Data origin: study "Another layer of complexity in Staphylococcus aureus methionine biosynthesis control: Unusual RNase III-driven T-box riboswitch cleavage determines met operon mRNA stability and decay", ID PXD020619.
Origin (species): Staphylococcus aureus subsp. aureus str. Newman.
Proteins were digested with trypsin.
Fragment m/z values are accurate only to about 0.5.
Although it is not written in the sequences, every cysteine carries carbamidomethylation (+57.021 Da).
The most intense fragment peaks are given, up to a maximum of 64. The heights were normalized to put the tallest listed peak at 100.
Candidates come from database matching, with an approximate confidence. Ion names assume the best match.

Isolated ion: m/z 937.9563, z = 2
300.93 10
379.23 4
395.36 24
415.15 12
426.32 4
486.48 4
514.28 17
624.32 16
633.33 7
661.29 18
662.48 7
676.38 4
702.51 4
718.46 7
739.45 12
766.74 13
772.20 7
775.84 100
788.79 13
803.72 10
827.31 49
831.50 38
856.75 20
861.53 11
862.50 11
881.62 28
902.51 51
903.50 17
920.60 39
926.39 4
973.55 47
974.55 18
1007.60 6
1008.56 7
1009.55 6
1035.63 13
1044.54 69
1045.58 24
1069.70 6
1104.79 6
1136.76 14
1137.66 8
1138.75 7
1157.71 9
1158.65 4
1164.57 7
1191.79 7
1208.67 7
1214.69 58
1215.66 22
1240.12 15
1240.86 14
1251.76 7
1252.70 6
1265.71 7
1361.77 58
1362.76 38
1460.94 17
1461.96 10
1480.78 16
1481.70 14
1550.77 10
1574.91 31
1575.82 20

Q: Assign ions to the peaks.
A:
- y3, 395.36
- y5, 624.32
- y6, 739.45
- y8, 973.55
- y9, 1044.54
- y10, 1157.71
- y11, 1214.69
- y12, 1361.77
- y13, 1460.94
- y14, 1574.91
- y15++, 856.75
- b3, 415.15
- b4, 514.28
- b5, 661.29
- b6, 718.46
- b7, 831.50
- b10, 1136.76
- b11, 1251.76
- b13, 1480.78
- a4, 486.48
- a5, 633.33
- y7 or b8, 902.51
- b5 iso1, 662.48
- y8 iso1, 974.55
- y9 iso1, 1045.58
- b10 iso1, 1137.66
- y10 iso1, 1158.65
- y11 iso1, 1215.66
- b11 iso1, 1252.70
- y12 iso1, 1362.76
- y13 iso1, 1461.96
- b13 iso1, 1481.70
- y14 iso1, 1575.82

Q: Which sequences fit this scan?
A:
#1 YHNVFGIAAYDNDPLR[Label:13C(6)15N(4)] (99%)